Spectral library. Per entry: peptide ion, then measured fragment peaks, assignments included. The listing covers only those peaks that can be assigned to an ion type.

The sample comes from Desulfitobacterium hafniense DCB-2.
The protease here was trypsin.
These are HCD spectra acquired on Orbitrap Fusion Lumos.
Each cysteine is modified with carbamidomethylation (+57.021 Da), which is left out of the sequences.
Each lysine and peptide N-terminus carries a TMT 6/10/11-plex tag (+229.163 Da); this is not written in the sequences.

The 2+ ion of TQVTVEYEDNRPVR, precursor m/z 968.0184
m/z:112.0882, int:14, ann:imm. R-NH3
m/z:175.1203, int:39, ann:y(1)
m/z:230.1720, int:100, ann:tag ion
m/z:303.2251, int:38, ann:a(1)
m/z:331.2206, int:55, ann:b(1)
m/z:354.2165, int:25, ann:y(3)-NH3
m/z:371.2429, int:68, ann:y(3)
m/z:431.2845, int:22, ann:a(2)
m/z:459.2806, int:76, ann:b(2)
m/z:530.3553, int:33, ann:a(3)
m/z:558.3517, int:32, ann:b(3)
m/z:624.3620, int:36, ann:y(5)-NH3
m/z:641.3867, int:53, ann:y(5)
m/z:659.3993, int:30, ann:b(4)
m/z:739.3892, int:28, ann:y(6)-NH3
m/z:758.4659, int:31, ann:b(5)
m/z:887.5118, int:41, ann:b(6)
m/z:959.5097, int:51, ann:parent-NH3^2
m/z:1276.6484, int:23, ann:y(10)
m/z:1294.6462, int:33, ann:b(9)
Confidence: very strong, 99%

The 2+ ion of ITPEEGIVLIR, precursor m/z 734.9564
m/z:158.0937, int:5, ann:y(1)-NH3
m/z:175.1204, int:42, ann:y(1)
m/z:199.1093, int:5, ann:internal TP
m/z:199.1821, int:6, ann:internal LI-CO
m/z:213.1615, int:3, ann:internal IV
m/z:227.1044, int:9, ann:internal PE
m/z:227.1773, int:3, ann:internal LI
m/z:230.1721, int:100, ann:tag ion
m/z:271.1789, int:10, ann:y(2)-NH3
m/z:288.2054, int:6, ann:y(2)
m/z:300.1581, int:3, ann:internal EGI
m/z:315.2621, int:40, ann:a(1)
m/z:343.2574, int:43, ann:b(1)
m/z:356.1482, int:10, ann:internal PEE
m/z:384.2637, int:5, ann:y(3)-NH3
m/z:401.2902, int:4, ann:y(3)
m/z:413.1701, int:11, ann:internal PEEG
m/z:416.3108, int:6, ann:a(2)
m/z:444.3060, int:33, ann:b(2)
m/z:500.3602, int:4, ann:y(4)
m/z:526.2551, int:11, ann:internal PEEGI
m/z:625.3240, int:9, ann:internal PEEGIV
m/z:642.4089, int:3, ann:a(4)
m/z:670.4028, int:12, ann:b(4)
m/z:670.4662, int:29, ann:y(6)
m/z:725.9512, int:4, ann:parent-H2O^2
m/z:799.4467, int:10, ann:b(5)
m/z:799.5094, int:19, ann:y(7)
m/z:856.4681, int:49, ann:b(6)
m/z:928.5523, int:6, ann:y(8)
m/z:941.5572, int:13, ann:a(7)
m/z:969.5522, int:36, ann:b(7)
m/z:1025.6060, int:72, ann:y(9)
m/z:1068.6216, int:26, ann:b(8)
m/z:1108.6422, int:3, ann:y(10)-H2O
m/z:1126.6538, int:45, ann:y(10)
m/z:1181.7057, int:11, ann:b(9)
Confidence: very strong, 99%